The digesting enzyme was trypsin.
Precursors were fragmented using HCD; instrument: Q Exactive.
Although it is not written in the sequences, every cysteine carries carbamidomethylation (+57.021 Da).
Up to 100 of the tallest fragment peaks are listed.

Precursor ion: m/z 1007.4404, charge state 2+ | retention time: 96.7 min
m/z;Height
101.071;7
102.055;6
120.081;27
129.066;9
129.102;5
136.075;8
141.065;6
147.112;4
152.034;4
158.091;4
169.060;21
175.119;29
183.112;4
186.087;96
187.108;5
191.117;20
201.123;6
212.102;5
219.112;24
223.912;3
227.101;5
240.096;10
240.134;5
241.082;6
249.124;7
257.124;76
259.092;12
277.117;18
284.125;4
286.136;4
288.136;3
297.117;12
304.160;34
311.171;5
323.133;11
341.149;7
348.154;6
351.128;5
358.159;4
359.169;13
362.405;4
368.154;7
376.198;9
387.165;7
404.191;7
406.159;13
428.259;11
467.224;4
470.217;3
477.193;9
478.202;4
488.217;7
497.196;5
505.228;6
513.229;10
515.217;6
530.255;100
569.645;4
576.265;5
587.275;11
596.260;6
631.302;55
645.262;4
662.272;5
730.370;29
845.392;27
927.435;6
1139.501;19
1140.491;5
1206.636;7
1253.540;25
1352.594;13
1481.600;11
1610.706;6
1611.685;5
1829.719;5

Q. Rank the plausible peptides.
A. {"GQAFEEVNMYDVTPEER": "near certain, 99%"}

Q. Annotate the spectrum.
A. imm Q = 101.07, imm E = 102.06, imm F = 120.08, imm Y = 136.08, a2 = 158.09, b2-NH3 = 169.06, y1 = 175.12, int VT-H2O = 183.11, b2 = 186.09, int AF-CO = 191.12, int VT = 201.12, int AF = 219.11, int PE = 227.10, b3-NH3 = 240.10, int EE-H2O = 241.08, int FE-CO = 249.12, b3 = 257.12, int EE = 259.09, int FE = 277.12, y2 = 304.16, int AFE = 348.15, int EEV = 358.16, a4 = 376.20, b4-NH3 = 387.17, b4 = 404.19, int FEE = 406.16, int AFEE = 477.19, int FEEV = 505.23, y4-NH3 = 513.23, y4 = 530.26, y5 = 631.30, b6 = 662.27, y6 = 730.37, y7 = 845.39, y9 = 1139.50, y10 = 1253.54, y13 = 1610.71

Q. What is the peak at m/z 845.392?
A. m/z 845.392 represents y7, namely the last 7 residues (DVTPEER), charge 1+.

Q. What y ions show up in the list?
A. y1, y2, y4, y5, y6, y7, y9, y10 and y13.